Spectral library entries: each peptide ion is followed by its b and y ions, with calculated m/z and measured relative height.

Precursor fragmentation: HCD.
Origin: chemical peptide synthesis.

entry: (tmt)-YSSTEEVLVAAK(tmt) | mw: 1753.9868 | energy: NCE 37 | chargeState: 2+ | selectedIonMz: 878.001
Ion m/z	RA	annotation
376.276	100	y1
393.234	44	b1
447.313	60	y2
480.266	23	b2
518.350	66	y3
567.298	19	b3
617.418	45	y4
668.345	13	b4
730.502	35	y5
797.388	37	b5
829.571	13	y6
926.430	75	b6
958.613	12	y7
1025.499	81	b7
1087.656	8	y8
1138.583	66	b8
1237.651	33	b9
1308.688	15	b10
1362.768	17	y11

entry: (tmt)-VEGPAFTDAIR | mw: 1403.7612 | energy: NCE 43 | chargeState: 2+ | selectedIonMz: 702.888
Ion m/z	RA	annotation
175.119	74	y1
288.203	7	y2
329.239	39	b1
359.240	100	y3
458.281	36	b2
474.267	5	y4
515.303	28	b3
575.315	5	y5
612.355	4	b4
683.393	48	b5
722.383	4	y6
793.420	2	y7
830.461	11	b6
890.473	6	y8
931.509	2	b7
947.495	22	y9
1046.536	19	b8
1076.537	10	y10
1117.573	4	b9

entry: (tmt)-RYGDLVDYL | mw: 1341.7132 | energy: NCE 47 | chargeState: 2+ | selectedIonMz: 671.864
Ion m/z	RA	annotation
132.102	3	y1
295.165	4	y2
361.195	100	b4^2
386.271	5	b1
417.737	6	b5^2
467.271	4	b6^2
524.785	9	b7^2
606.356	2	b3
721.383	29	b4
834.467	5	b5
933.536	1	b6
1048.562	3	b7

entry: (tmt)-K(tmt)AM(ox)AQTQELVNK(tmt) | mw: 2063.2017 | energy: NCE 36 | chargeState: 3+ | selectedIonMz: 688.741
Ion m/z	RA	annotation
294.218	4	b1^2
329.736	7	b2^2
376.276	31	y1
403.254	7	b3^2
438.772	8	b4^2
490.319	100	y2
502.802	25	b5^2
553.326	18	b6^2
587.428	11	b1
589.387	84	y3
617.355	27	b7^2
658.465	7	b2
681.876	64	b8^2
702.471	66	y4
738.418	27	b9^2
787.952	6	b10^2
831.514	54	y5
876.538	6	b4
959.572	29	y6
1004.596	7	b5
1060.620	30	y7
1105.644	4	b6
1188.679	7	y8
1259.716	7	y9
1362.745	4	b8

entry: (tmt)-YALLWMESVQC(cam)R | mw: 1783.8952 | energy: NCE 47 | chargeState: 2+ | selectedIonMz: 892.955
Ion m/z	RA	annotation
175.119	35	y1
335.150	12	y2
393.234	92	b1
463.208	5	y3
464.271	100	b2
562.277	7	y4
577.355	79	b3
649.309	16	y5
690.439	62	b4
778.351	4	y6
876.518	19	b5
909.392	5	y7
1007.559	4	b6
1095.471	4	y8

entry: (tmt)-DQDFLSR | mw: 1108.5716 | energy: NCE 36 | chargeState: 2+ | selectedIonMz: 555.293
Ion m/z	RA	annotation
175.119	38	y1
262.151	7	y2
345.197	23	b1
375.235	3	y3
473.256	8	b2
522.303	70	y4
588.283	100	b3
637.330	4	y5
735.351	43	b4
765.389	26	y6
848.435	18	b5
935.467	10	b6

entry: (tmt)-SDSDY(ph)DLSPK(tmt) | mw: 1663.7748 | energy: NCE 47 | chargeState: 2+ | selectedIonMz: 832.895
Ion m/z	RA	annotation
317.202	32	b1
376.276	40	y1
432.229	66	b2
473.328	100	y2
519.261	10	b3
560.361	16	y3
634.288	51	b4
673.445	5	y4
788.472	3	y5
877.318	5	b5
992.345	25	b6
1105.429	3	b7

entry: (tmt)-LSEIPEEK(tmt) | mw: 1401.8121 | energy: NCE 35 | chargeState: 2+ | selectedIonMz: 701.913
Ion m/z	RA	annotation
343.254	27	b1
376.276	26	y1
430.286	22	b2
505.318	19	y2
559.329	100	b3
634.361	6	y3
672.413	34	b4
731.414	88	y4
769.466	2	b5
844.498	10	y5
898.508	5	b6
973.540	3	y6
1027.551	4	b7
1060.572	11	y7